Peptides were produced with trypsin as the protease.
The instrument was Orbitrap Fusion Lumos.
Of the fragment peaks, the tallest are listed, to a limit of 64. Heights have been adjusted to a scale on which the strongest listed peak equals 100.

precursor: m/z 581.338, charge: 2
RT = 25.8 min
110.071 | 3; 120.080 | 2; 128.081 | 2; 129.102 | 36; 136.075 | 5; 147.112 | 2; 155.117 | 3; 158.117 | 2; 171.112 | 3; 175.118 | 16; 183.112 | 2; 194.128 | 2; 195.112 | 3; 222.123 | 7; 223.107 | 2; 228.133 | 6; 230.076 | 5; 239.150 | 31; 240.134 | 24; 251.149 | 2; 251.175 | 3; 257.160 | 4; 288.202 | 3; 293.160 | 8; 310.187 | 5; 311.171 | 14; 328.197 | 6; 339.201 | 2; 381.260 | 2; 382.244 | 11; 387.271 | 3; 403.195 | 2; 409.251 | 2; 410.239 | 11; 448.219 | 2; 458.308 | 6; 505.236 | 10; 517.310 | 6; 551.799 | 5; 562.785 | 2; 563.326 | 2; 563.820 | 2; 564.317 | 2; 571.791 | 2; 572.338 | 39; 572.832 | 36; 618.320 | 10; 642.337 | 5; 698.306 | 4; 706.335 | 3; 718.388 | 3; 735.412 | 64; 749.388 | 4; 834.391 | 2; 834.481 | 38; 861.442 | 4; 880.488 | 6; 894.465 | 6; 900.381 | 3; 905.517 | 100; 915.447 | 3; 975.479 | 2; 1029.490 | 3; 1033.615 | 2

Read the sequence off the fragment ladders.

The precursor appears at m/z 581.338 with charge 2+; its neutral mass is 1160.661 Da.

y ladder, starting at 19.018 for water plus a proton, read from the C-terminus:
y1 175.118: +156.100 = R
y2 288.202: +113.084 = L/I
y3 387.271: +99.069 = V
y4 458.308: +71.037 = A
y6 735.412: +277.104 = a gap that fits N + Y (order open)
y7 834.481: +99.069 = V
y8 905.517: +71.036 = A
y9 1033.615: +128.098 = K
Step from the final y ion to the whole peptide (MH+): 128.05 = Q

With a proton (1.007) as the starting point, the b ladder from the N-terminus reads:
b2 257.160: +256.153 = a gap that fits K + Q (order open)
b3 328.197: +71.037 = A

These singly charged ions give only part of the sequence: QKAV(277.104 Da)AVLR. Mass does not tell L from I, so L stands for either.

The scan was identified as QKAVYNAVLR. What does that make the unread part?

YN weighs 277.106, for the gap of 277.104.
Whole peptide: calculated 1160.667 Da, measured 1160.661.

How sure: very high
Peak identities:
Imm-Y 136.075
internal AV 171.112
y1 175.118
b2-H2O 239.150
b2-NH3 240.134
b2 257.160
y2 288.202
b3-H2O 310.187
b3-NH3 311.171
b3 328.197
y3 387.271
b4-H2O 409.251
b4-NH3 410.239
internal AVYN 448.219
y4 458.308
y9²⁺ 517.310
precursor-H2O²⁺ 572.338
y6-NH3 718.388
y6 735.412
y7 834.481
y8 905.517
y9 1033.615